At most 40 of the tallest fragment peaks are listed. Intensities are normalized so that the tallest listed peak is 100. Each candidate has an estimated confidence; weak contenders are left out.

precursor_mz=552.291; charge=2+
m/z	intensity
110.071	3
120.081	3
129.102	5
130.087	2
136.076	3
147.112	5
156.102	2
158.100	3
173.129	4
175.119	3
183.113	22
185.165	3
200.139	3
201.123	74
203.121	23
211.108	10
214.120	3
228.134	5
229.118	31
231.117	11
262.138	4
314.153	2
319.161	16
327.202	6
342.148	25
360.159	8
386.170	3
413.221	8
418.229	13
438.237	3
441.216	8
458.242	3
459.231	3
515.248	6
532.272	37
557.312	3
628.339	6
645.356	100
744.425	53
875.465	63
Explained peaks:
129.102: y(1)-H2O
130.087: y(1)-NH3
147.112: y(1)
200.139: internal IN-CO
201.123: a(2)
203.121: internal VM-CO
211.108: b(2)-H2O
214.120: internal NV
228.134: internal IN
229.118: b(2)
231.117: internal VM
262.138: y(2)
319.161: y(3)
327.202: internal VIN
342.148: b(3)-H2O
360.159: b(3)
418.229: y(4)
438.237: y(8)++
441.216: b(4)-H2O
458.242: internal MVIN
459.231: b(4)
515.248: y(5)-NH3
532.272: y(5)
645.356: y(6)
744.425: y(7)
875.465: y(8)
Candidate sequences:
  EVMVINVGDK (very high, 99%)
Modifications: none | Elemental formula: C47H82N12O16S | Monoisotopic mass: 1102.5692 Da | Cleavages seen: 8 of 9 | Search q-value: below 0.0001 | Residues the ladder does not order: E1-V2

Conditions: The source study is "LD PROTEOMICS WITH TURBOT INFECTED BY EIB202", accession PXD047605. Sample from Scophthalmus maximus. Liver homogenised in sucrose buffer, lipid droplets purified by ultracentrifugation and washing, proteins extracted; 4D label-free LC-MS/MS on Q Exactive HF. Experimental condition: material: liver lipid droplets; time: 48 hours post-injection; treatment: PBS injection (control). The protein sample was treated with trypsin for digestion. Fragmentation: HCD; instrument: Q Exactive HF.